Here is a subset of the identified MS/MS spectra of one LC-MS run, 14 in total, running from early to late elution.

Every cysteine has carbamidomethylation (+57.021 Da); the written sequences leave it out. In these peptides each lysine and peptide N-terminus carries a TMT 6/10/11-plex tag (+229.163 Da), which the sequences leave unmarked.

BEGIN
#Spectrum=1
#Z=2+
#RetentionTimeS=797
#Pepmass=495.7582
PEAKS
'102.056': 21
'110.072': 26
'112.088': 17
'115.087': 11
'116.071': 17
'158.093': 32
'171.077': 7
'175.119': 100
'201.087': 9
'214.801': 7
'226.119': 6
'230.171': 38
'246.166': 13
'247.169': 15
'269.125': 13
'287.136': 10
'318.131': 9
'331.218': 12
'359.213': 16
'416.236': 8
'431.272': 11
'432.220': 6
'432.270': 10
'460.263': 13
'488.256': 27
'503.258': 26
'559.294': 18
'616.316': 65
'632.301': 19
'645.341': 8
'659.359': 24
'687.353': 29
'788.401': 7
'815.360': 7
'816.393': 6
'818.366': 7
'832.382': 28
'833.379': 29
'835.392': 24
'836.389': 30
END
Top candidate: EEAGAER (confidence 99%)
Share of listed intensity explained: 63%; Source protein: Protein unc-45 homolog B (Unc45b, Q8CGY6)
Peak identities: y1 (175.119), b4 (616.316), tag ion (230.171), y1-NH3 (158.093), b5 (687.353), b2 (488.256), y5 (503.258), a5 (659.359), imm E (102.056), y6 (632.301), b3 (559.294), imm R-NH3 (112.088), b1 (359.213), a2 (460.263), a1 (331.218), y2-NH3 (287.136), internal-EA (201.087), a6 (788.401), b6 (816.393), y4 (432.220)

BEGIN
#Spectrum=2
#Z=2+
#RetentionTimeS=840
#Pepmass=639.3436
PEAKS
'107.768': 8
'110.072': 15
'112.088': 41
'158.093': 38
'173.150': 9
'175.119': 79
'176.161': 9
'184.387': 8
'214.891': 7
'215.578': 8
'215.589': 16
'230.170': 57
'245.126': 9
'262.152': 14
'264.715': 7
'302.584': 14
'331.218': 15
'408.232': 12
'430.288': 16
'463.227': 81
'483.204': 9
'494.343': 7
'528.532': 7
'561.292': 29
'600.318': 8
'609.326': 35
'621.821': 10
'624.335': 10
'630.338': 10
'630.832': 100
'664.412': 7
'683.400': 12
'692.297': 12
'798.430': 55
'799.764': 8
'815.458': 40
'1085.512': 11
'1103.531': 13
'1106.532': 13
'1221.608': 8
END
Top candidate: TVRNDNSSR (confidence 99%)
Share of listed intensity explained: 68%
Peak identities: parent-NH3++ (630.832), y4 (463.227), y1 (175.119), tag ion (230.170), b5-NH3 (798.430), imm R-NH3 (112.088), b5 (815.458), y1-NH3 (158.093), b2 (430.288), b1 (331.218), y2 (262.152), b5++ (408.232), y6 (692.297), b4-NH3 (683.400), parent-H2O++ (630.338), y2-NH3 (245.126)

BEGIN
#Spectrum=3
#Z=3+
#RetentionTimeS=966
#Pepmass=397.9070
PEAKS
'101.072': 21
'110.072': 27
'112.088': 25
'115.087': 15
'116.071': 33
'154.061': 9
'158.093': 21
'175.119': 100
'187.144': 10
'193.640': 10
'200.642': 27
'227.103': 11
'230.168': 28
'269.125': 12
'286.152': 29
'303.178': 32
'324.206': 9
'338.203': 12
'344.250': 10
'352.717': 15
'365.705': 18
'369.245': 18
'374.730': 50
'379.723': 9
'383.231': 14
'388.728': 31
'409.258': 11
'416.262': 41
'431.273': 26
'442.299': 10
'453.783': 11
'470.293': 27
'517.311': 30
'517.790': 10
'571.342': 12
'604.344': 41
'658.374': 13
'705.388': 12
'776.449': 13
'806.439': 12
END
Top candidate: RTTSTLQR (confidence 99%)
Share of listed intensity explained: 57%; Source protein: Myomesin-1 (Myom1, Q62234)
Peak identities: y1 (175.119), y5 (604.344), y3 (416.262), y2 (303.178), b5++ (388.728), y4 (517.311), y2-NH3 (286.152), b2-NH3 (470.293), imm R-NH3 (112.088), y1-NH3 (158.093), imm Q (101.072), b5 (776.449), b4-NH3 (658.374), y7 (806.439), y6 (705.388), b3-NH3 (571.342), b4++ (338.203), b1++ (193.640), b5-H2O++ (379.723)

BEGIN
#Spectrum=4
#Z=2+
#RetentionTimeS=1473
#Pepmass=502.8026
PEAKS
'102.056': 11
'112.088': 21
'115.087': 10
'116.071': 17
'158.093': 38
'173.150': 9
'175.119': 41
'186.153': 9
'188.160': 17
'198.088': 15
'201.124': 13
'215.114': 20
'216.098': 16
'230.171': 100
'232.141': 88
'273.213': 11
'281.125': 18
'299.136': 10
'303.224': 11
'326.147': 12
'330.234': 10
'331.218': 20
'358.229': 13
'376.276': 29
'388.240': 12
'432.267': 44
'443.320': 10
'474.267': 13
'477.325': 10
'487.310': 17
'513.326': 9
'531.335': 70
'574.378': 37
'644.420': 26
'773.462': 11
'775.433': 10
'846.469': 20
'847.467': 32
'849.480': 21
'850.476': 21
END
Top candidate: TTVIEGR (confidence 99%)
Share of listed intensity explained: 58%; Source protein: Large ribosomal subunit protein mL66 (Mrps18a, Q99N85)
Peak identities: tag ion (230.171), y2 (232.141), b3 (531.335), b2 (432.267), y1 (175.119), y1-NH3 (158.093), b4 (644.420), imm R-NH3 (112.088), y2-NH3 (215.114), b1 (331.218), y4 (474.267), internal-TV (201.124), b5 (773.462), a1 (303.224), imm E (102.056), b3-H2O (513.326)

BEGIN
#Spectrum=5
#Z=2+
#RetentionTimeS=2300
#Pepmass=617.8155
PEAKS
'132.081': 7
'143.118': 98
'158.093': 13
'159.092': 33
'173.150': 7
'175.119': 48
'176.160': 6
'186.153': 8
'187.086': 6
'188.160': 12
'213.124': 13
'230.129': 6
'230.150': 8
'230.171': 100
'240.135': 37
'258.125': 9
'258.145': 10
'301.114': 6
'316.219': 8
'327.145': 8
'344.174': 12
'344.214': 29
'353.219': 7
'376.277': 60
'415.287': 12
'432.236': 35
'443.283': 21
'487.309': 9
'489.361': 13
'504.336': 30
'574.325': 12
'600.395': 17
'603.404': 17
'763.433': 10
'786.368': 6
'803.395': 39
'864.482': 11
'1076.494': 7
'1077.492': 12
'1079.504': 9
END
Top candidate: NVMNDAWR (confidence 99%)
Share of listed intensity explained: 46%; Source protein: Insulin-degrading enzyme (Ide, Q9JHR7)
Peak identities: tag ion (230.171), y1 (175.119), b5 (803.395), y3 (432.236), imm W (159.092), b1 (344.214), b2 (443.283), y1-NH3 (158.093), y2-NH3 (344.174), b3 (574.325), a2 (415.287), a1 (316.219), internal-NDA (301.114), b5-NH3 (786.368)

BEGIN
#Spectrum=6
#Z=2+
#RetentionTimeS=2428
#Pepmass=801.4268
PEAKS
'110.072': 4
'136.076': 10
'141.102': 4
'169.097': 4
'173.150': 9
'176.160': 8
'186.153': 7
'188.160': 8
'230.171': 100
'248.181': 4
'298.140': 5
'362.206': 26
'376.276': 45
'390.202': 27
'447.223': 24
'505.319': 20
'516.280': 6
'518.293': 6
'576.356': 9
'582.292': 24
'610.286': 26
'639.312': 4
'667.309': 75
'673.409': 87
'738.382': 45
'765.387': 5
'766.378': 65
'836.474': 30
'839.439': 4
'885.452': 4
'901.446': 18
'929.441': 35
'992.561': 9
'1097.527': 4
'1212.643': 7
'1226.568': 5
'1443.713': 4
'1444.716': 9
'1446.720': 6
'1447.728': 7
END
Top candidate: CGYGVYPAEK (confidence 99%)
Share of listed intensity explained: 89%; Source protein: Nebulin-related-anchoring protein (Nrap, Q80XB4)
Peak identities: tag ion (230.171), y4 (673.409), b4 (667.309), b5 (766.378), a5 (738.382), y1 (376.276), b6 (929.441), y5 (836.474), b1 (390.202), a1 (362.206), b3 (610.286), b2 (447.223), a3 (582.292), y2 (505.319), a6 (901.446), imm Y (136.076), y3 (576.356), y7 (992.561), y9 (1212.643), internal-PAE (298.140), b9 (1226.568), b8 (1097.527), a4 (639.312), internal-PA-CO (141.102), internal-PA (169.097)

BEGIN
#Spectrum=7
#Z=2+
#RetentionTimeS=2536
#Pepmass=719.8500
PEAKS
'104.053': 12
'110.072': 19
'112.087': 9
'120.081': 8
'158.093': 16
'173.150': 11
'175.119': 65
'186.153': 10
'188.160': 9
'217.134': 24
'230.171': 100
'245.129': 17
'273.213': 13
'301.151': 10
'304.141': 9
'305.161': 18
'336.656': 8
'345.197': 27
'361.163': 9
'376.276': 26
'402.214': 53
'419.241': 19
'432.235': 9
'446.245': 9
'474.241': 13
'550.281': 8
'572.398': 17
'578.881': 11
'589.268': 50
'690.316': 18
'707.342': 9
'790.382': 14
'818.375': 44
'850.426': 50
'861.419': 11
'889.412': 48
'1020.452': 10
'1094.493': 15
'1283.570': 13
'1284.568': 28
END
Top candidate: DEDTQAMPFR (confidence 99%)
Share of listed intensity explained: 77%; Source protein: Ovalbumin (SERPINB14, P01012)
Peak identities: tag ion (230.171), y1 (175.119), y3-NH3 (402.214), b3 (589.268), y7 (850.426), b6 (889.412), b5 (818.375), b1 (345.197), internal-PF-CO (217.134), y3 (419.241), b4 (690.316), y2-NH3 (305.161), internal-PF (245.129), y1-NH3 (158.093), y9 (1094.493), a5 (790.382), b2 (474.241), imm M (104.053), a6 (861.419), internal-TQA (301.151), b7 (1020.452), a2 (446.245), imm R-NH3 (112.087), imm F (120.081), y4 (550.281)

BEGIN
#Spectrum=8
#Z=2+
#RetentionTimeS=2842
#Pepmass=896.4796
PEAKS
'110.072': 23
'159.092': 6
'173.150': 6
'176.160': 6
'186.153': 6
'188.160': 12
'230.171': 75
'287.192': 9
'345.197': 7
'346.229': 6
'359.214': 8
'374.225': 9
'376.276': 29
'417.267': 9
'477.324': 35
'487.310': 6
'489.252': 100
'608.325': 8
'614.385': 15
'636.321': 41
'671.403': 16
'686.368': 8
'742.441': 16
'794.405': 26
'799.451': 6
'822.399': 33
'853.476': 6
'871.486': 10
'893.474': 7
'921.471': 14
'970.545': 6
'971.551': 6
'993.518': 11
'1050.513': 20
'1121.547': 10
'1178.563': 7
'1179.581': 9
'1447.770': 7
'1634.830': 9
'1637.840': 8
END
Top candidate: GSDFWVEAGHTK (confidence 99%)
Share of listed intensity explained: 82%; Source protein: Titin (Ttn, A2ASS6)
Peak identities: b3 (489.252), tag ion (230.171), b4 (636.321), y2 (477.324), b5 (822.399), y1 (376.276), a5 (794.405), imm H (110.072), b7 (1050.513), y5 (742.441), y4 (671.403), y3 (614.385), b6 (921.471), b8 (1121.547), y6 (871.486), b1 (287.192), b2 (374.225), a4 (608.325), b9 (1178.563), a6 (893.474), imm W (159.092), y7 isotope (971.551), a2 (346.229), y6-H2O (853.476), y7 (970.545)

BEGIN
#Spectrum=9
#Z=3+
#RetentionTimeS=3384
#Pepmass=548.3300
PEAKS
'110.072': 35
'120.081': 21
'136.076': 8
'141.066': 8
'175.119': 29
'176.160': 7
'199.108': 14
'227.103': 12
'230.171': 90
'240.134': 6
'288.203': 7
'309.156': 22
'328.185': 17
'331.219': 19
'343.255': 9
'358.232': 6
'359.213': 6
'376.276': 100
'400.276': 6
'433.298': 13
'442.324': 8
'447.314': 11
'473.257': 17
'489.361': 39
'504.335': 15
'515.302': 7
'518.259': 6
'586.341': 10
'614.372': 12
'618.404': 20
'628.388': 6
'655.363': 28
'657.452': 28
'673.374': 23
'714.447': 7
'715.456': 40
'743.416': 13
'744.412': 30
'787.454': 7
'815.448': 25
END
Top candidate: TPSASAALPELK (confidence 90%)
Share of listed intensity explained: 60%; Source protein: Nicotinamide/nicotinic acid mononucleotide adenylyltransferase 3 (Nmnat3, Q99JR6)
Peak identities: y1 (376.276), tag ion (230.171), y4 (715.456), y2 (489.361), b6 (744.412), b5-H2O (655.363), b7 (815.448), b5 (673.374), y3 (618.404), b1 (331.219), internal-PE-CO (199.108), internal-PE (227.103), b4 (586.341), b3 (515.302), a7 (787.454), a2 (400.276), y4++ (358.232)

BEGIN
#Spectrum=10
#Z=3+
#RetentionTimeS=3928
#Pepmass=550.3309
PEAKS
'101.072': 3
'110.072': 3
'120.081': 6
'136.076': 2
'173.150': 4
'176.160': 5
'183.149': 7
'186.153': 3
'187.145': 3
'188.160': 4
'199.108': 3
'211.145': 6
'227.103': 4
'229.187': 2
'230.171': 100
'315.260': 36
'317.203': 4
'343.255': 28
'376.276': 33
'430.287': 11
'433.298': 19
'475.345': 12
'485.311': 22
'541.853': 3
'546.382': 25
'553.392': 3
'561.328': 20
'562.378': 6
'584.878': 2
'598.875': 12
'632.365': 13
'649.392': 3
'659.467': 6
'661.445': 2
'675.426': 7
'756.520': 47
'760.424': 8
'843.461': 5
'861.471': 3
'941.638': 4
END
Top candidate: SLMAQTLEAVK (confidence 99%)
Share of listed intensity explained: 50%; Source protein: Small ribosomal subunit protein uS7m (Mrps7, Q80X85)
Peak identities: tag ion (230.171), y1 (376.276), y3 (546.382), b3 (561.328), b4 (632.365), y2 (475.345), b2 (430.287), b5 (760.424), y4 (675.426), b6-H2O (843.461), b1 (317.203), b6 (861.471), imm Q (101.072)

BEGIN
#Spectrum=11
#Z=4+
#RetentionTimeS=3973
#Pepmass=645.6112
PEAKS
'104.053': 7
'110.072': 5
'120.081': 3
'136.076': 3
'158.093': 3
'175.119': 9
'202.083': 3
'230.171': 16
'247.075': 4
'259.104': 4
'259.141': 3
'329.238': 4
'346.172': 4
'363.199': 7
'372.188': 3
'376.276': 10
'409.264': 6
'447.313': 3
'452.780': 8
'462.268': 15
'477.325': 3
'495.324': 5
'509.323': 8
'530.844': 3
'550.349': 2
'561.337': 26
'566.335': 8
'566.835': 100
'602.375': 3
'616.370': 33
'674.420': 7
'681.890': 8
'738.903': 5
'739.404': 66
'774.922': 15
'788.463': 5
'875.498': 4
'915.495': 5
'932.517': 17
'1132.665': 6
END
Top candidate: KTESIDVMDAVGSNIVVSTR (confidence 99%)
Share of listed intensity explained: 87%; Source protein: NADH-ubiquinone oxidoreductase 75 kDa subunit, mitochondrial (Ndufs1, Q91VD9)
Peak identities: b6++ (566.835), b9++ (739.404), b7++ (616.370), y5 (561.337), y9 (932.517), tag ion (230.171), b10++ (774.922), y4 (462.268), y1 (175.119), b4++ (452.780), b5++ (509.323), b8++ (681.890), y3 (363.199), imm M (104.053), y6 (674.420), b6 (1132.665), b3++ (409.264), y9-NH3 (915.495), y7 (788.463), y8 (875.498), y3-NH3 (346.172), internal-MD (247.075), internal-GSN (259.104), y1-NH3 (158.093), internal-SN (202.083), internal-GSNI (372.188), y2-NH3 (259.141)

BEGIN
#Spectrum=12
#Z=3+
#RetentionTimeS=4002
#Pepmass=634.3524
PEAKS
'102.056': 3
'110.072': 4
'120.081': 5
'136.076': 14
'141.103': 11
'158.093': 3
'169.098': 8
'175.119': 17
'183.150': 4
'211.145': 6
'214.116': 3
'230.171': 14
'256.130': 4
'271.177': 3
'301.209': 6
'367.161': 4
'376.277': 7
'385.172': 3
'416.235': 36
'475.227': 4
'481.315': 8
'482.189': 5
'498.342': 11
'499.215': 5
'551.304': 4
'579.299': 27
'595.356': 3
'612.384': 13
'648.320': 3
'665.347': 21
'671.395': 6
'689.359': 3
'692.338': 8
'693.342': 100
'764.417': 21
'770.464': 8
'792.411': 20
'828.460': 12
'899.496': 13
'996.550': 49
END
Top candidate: ADYNVLPASENPLLR (confidence 99%)
Share of listed intensity explained: 88%
Peak identities: b4 (693.342), y9 (996.550), b2 (416.235), b3 (579.299), a4 (665.347), a5 (764.417), b5 (792.411), y1 (175.119), imm Y (136.076), tag ion (230.171), y8 (899.496), y5 (612.384), y7 (828.460), internal-PA-CO (141.103), y4 (498.342), internal-PA (169.098), y4-NH3 (481.315), internal-LP (211.145), b1 (301.209), internal-PASEN (499.215), internal-LP-CO (183.150), a3 (551.304), internal-PAS (256.130), y5-NH3 (595.356), y2-NH3 (271.177), imm E (102.056), internal-PASE (385.172), y1-NH3 (158.093)

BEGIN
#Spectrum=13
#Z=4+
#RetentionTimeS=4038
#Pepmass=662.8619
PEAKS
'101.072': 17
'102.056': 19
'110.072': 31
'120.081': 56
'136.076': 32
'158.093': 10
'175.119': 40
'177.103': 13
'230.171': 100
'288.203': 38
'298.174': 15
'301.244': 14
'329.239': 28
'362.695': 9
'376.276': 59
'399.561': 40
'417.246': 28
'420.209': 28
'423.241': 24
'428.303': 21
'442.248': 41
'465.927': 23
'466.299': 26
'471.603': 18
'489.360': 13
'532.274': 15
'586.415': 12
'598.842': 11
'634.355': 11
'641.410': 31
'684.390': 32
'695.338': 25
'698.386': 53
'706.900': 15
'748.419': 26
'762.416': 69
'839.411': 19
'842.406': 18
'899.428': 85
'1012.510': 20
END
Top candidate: VHEEDKAGAQLIGFYDEIR (confidence 99%)
Share of listed intensity explained: 80%; Source protein: Inter-alpha-trypsin inhibitor heavy chain H5 (Itih5, Q8BJD1)
Peak identities: tag ion (230.171), y7 (899.428), b10++ (762.416), imm F (120.081), b9++ (698.386), b8+++ (442.248), b6+++ (399.561), y1 (175.119), y2 (288.203), imm Y (136.076), imm H (110.072), b1 (329.239), y3 (417.246), b5++ (420.209), b2 (466.299), y5 (695.338), b7+++ (423.241), b9+++ (465.927), y8 (1012.510), imm E (102.056), b5 (839.411), y6 (842.406), imm Q (101.072), b3++ (298.174), y4 (532.274), a1 (301.244), b7++ (634.355), b6++ (598.842), y1-NH3 (158.093), b4++ (362.695)

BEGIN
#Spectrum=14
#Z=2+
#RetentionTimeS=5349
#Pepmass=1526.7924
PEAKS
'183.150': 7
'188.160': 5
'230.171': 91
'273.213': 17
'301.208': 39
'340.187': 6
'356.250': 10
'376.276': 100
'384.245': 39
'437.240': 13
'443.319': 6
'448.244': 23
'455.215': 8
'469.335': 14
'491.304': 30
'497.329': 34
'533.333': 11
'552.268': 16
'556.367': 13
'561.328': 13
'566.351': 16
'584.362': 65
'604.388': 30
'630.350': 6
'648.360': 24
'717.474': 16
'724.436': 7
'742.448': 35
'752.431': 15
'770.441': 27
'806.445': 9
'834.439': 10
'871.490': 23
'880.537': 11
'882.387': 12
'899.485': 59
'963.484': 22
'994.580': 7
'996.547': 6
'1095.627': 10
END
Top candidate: AM[Oxidation]LSWEPPLEDGGSEITNYIIDK (confidence 99%)
Share of listed intensity explained: 81%; Source protein: Titin (Ttn, A2ASS6)
Peak identities: y1 (376.276), tag ion (230.171), b4-CH4SO (584.362), b6-CH4SO (899.485), b2-CH4SO (384.245), b1 (301.208), b3-CH4SO (497.329), y3 (604.388), y2 (491.304), b5-CH4SO (770.441), b4 (648.360), b2 (448.244), b6 (963.484), a1 (273.213), internal-PPLED (552.268), y4 (717.474), internal-EPPL (437.240), b3 (561.328), y5 (880.537), a3 (533.333), y7 (1095.627), b5 (834.439), a5 (806.445), internal-PLED (455.215), y6 (994.580), internal-PLE (340.187), b4-H2O (630.350)

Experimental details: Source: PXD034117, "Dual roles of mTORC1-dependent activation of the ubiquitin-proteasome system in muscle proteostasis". In terms of species, the sample is from Mus musculus. Recorded for this sample: material: skeletal muscle. The digesting enzyme was trypsin. Instrument for these spectra: Q Exactive HF.